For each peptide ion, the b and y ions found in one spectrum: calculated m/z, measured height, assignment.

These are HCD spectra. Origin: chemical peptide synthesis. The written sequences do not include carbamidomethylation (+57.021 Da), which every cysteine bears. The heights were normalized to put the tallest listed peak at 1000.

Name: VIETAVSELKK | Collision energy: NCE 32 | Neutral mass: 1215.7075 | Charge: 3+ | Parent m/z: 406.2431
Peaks
147.113 (208) = y1
194.650 (8) = y3^2
213.160 (235) = b2
275.208 (334) = y2
302.687 (63) = y5^2
342.202 (39) = b3
352.221 (70) = y6^2
387.740 (75) = y7^2
388.292 (291) = y3
438.263 (83) = y8^2
443.250 (35) = b4
502.785 (28) = y9^2
514.287 (25) = b5
517.334 (120) = y4
559.327 (13) = y10^2
604.366 (1000) = y5
703.435 (364) = y6
774.472 (320) = y7
875.520 (235) = y8
1004.562 (58) = y9

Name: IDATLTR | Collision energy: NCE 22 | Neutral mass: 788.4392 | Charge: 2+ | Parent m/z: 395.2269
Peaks
175.119 (22) = y1
229.118 (466) = b2
245.653 (2) = y4^2
276.167 (52) = y2
281.171 (10) = y5^2
300.155 (66) = b3
338.685 (2) = y6^2
389.251 (167) = y3
401.203 (20) = b4
490.298 (247) = y4
514.287 (2) = b5
561.336 (1000) = y5
676.362 (995) = y6

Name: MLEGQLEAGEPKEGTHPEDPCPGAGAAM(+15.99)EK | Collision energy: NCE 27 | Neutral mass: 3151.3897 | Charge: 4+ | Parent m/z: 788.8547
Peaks
147.113 (32) = y1
245.132 (1000) = b2
276.155 (32) = y2
283.136 (15) = y5^2
311.647 (7) = y6^2
347.165 (8) = y7^2
374.174 (225) = b3
423.191 (41) = y3
424.203 (405) = y9^2
431.196 (34) = b4
494.228 (52) = y4
504.218 (10) = y10^2
552.744 (98) = y11^2
559.254 (47) = b5
565.265 (26) = y5
622.286 (158) = y6
672.339 (24) = b6
683.646 (14) = b19^3
693.324 (59) = y7
698.979 (32) = y20^3
715.997 (4) = b20^3
723.305 (194) = y14^2
750.345 (72) = y8
761.000 (23) = y22^3
769.340 (15) = b21^3
784.679 (24) = y23^3
791.835 (10) = y15^2
801.381 (23) = b7
820.698 (7) = b23^3
827.693 (52) = y24^3
844.377 (25) = b24^3
847.398 (271) = y9
854.404 (16) = b16^2
865.388 (89) = y25^3
870.869 (18) = y17^2
872.418 (12) = b8
887.064 (10) = b26^3
908.074 (33) = y26^3
927.081 (250) = y27^3
929.440 (10) = b9
935.391 (10) = y18^2
970.096 (446) = y28^3
1007.790 (105) = y29^3
1024.965 (20) = b19^2
1047.965 (83) = y20^2
1058.482 (14) = b10
1104.481 (171) = y11
1112.486 (10) = y21^2
1140.997 (54) = y22^2
1153.507 (46) = b21^2
1176.515 (56) = y23^2
1219.508 (26) = y12
1230.544 (6) = b23^2
1241.036 (36) = y24^2
1297.578 (17) = y25^2
1445.604 (33) = y14

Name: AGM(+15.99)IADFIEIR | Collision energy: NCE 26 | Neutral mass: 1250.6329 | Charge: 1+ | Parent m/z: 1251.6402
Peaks
175.119 (152) = y1
288.203 (439) = y2
417.246 (24) = y3
530.330 (29) = y4
677.398 (1000) = y5
722.318 (60) = b7
792.425 (46) = y6
835.402 (50) = b8
863.462 (16) = y7
964.444 (66) = b9
976.546 (23) = y8
1077.529 (44) = b10
1123.582 (23) = y9

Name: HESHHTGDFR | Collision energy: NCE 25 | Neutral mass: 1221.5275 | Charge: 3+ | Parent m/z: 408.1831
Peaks
175.119 (195) = y1
267.109 (164) = b2
314.633 (123) = b5^2
322.187 (1000) = y2
354.141 (81) = b3
365.157 (183) = b6^2
366.675 (188) = y6^2
451.181 (368) = b8^2
491.200 (254) = b4
494.236 (224) = y4
595.283 (374) = y5

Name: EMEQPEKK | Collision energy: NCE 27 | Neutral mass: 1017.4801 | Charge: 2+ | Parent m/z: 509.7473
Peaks
147.113 (352) = y1
261.090 (323) = b2
275.208 (706) = y2
445.226 (165) = y7^2
501.303 (1000) = y4
629.362 (173) = y5
758.404 (891) = y6

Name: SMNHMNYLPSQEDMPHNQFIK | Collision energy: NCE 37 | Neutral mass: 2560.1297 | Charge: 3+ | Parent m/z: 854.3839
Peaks
147.113 (323) = y1
219.080 (100) = b2
260.197 (96) = y2
393.716 (130) = y6^2
442.243 (126) = y7^2
470.182 (389) = b4
535.324 (74) = y4
601.222 (297) = b5
649.367 (258) = y5
715.265 (635) = b6
785.870 (71) = y13^2
786.426 (233) = y6
878.328 (1000) = b7
883.478 (726) = y7
991.412 (365) = b8
1258.589 (82) = y10
1570.732 (148) = y13

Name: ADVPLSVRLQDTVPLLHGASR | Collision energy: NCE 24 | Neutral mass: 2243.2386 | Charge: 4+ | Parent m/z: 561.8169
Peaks
175.119 (7) = y1
187.071 (49) = b2
264.138 (22) = y5^2
286.140 (88) = b3
320.680 (10) = y6^2
383.193 (13) = b4
390.210 (27) = y4
425.748 (170) = y8^2
475.283 (9) = y9^2
476.285 (67) = b9^2
496.277 (8) = b5
521.630 (12) = y14^3
525.806 (21) = y10^2
527.268 (43) = y5
554.653 (27) = y15^3
583.320 (6) = y11^2
583.664 (152) = y16^3
621.358 (137) = y17^3
640.353 (16) = y6
653.709 (1000) = y18^3
686.732 (49) = y19^3
703.891 (7) = y13^2
725.074 (11) = y20^3
746.412 (6) = b14^2
850.489 (112) = y8
874.992 (15) = y16^2
931.534 (10) = y17^2

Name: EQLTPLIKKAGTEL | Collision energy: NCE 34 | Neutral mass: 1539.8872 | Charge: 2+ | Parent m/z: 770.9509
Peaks
132.102 (21) = y1
258.108 (1000) = b2
261.145 (15) = y2
362.192 (13) = y3
371.193 (330) = b3
430.266 (15) = y8^2
472.240 (97) = b4
486.808 (33) = y9^2
490.251 (21) = y5
526.329 (32) = b9^2
535.334 (326) = y10^2
569.293 (13) = b5
585.858 (98) = y11^2
618.346 (349) = y6
642.400 (22) = y12^2
705.404 (18) = b13^2
706.430 (6) = y13^2
746.441 (318) = y7
859.525 (175) = y8
972.609 (58) = y9
1051.651 (103) = b9
1069.662 (576) = y10
1170.709 (124) = y11
1283.793 (47) = y12

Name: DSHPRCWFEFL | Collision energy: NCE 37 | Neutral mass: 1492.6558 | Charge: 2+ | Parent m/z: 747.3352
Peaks
132.102 (245) = y1
279.170 (592) = y2
340.125 (502) = b3
377.158 (134) = b6^2
470.198 (379) = b7^2
543.732 (213) = b8^2
593.279 (139) = b5
608.254 (252) = b9^2
753.310 (232) = b6
939.389 (350) = b7
1057.492 (61) = y7
1086.457 (275) = b8
1154.545 (1000) = y8
1215.500 (527) = b9
1362.568 (24) = b10

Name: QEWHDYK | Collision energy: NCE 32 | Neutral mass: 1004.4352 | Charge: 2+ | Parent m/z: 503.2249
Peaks
147.113 (378) = y1
258.108 (83) = b2
281.635 (29) = y4^2
310.176 (1000) = y2
374.674 (49) = y5^2
425.203 (214) = y3
430.172 (33) = b6^2
444.188 (22) = b3
562.262 (240) = y4
581.247 (8) = b4
696.274 (68) = b5
748.341 (242) = y5
859.337 (51) = b6
877.384 (59) = y6